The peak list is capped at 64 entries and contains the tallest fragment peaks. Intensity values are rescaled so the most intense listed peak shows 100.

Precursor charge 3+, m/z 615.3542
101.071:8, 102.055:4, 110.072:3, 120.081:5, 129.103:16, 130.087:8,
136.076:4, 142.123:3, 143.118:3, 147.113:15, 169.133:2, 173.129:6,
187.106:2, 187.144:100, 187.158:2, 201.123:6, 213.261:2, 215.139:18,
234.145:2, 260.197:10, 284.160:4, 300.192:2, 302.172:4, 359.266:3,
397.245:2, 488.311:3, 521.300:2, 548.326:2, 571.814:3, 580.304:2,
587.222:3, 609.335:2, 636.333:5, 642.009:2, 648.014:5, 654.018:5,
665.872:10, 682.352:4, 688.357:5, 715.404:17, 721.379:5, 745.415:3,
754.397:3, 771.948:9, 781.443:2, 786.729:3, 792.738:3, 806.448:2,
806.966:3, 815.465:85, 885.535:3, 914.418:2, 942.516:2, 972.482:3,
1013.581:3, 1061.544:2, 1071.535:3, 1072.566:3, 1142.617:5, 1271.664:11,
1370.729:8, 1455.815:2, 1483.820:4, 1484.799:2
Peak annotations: y1 +K (147.113), y2 +L (260.197), y3 +V (359.266), y4 +E (488.311), y7 +GAE (745.415), y10 +STQ (1061.544), y11 2+ +R (609.335), y12 2+ +I (665.872), y13 2+ +V (715.404), y14 2+ +L (771.948), y15 2+ +S (815.465), b2 +TI (215.139), b3 +S (302.172), y1-H2O (129.103), y1-NH3 (130.087), b3-H2O (284.160), b4-H2O (397.245), a2 (187.144), IS-CO internal (173.129), IS internal (201.123), SLV internal (300.192), immonium Q (101.071), immonium E (102.055)
Best hit: TISLVIRSTQGAEEVLK
Match probability: 99%
Modifications: none
Calculated monoisotopic mass: 1843.0415 Da
Intensity explained: 71%
Protein's organism: Mus musculus

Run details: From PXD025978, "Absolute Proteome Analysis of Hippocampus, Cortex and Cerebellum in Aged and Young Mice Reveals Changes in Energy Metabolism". Organism(s): Mus musculus. Recorded for this sample: strain: C57BL/10J; extract: SDS lysate, MED FASP LysC and trypsin digest. Protein cleavage by trypsin. These are HCD spectra acquired on Q Exactive HF.